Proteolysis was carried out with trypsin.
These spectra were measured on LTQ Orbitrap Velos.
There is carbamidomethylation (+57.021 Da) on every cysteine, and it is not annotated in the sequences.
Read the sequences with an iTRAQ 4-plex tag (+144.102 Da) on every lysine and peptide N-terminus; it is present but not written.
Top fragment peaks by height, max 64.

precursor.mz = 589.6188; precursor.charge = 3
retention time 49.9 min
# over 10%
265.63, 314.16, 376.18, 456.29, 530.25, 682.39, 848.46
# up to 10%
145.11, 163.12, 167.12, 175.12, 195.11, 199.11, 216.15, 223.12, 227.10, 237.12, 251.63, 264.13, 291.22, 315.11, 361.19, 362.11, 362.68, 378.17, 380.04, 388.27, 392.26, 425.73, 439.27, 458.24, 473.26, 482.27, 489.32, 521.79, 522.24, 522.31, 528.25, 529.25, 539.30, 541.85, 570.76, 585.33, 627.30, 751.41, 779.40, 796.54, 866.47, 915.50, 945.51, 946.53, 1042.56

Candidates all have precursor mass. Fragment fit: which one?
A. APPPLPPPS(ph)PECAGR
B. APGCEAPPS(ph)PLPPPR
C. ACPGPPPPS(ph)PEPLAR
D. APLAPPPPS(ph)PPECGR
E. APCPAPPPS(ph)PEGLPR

The answer is C, ACPGPPPPS(ph)PEPLAR. Ion matches (b and y): 2 for A, 3 for B, 9 for C, 2 for D and 2 for E.

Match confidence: high, 99%
Labelled peaks:
175.12 → y1
456.29 → y4
585.33 → y5
682.39 → y6
522.24 → y9(2+)
216.15 → b1
376.18 → b2
530.25 → b4
627.30 → b5
439.27 → y4-NH3
751.41 → y7-H3PO4
848.46 → y8-H3PO4
945.51 → y9-H3PO4
473.26 → y9-H3PO4(2+)
1042.56 → y10-H3PO4
521.79 → y10-H3PO4(2+)
167.12 → int PP-CO
195.11 → int PP
199.11 → int PE-CO
227.10 → int PE
315.11 → int CPG
362.11 → int PPS(ph)
145.11 → tag ion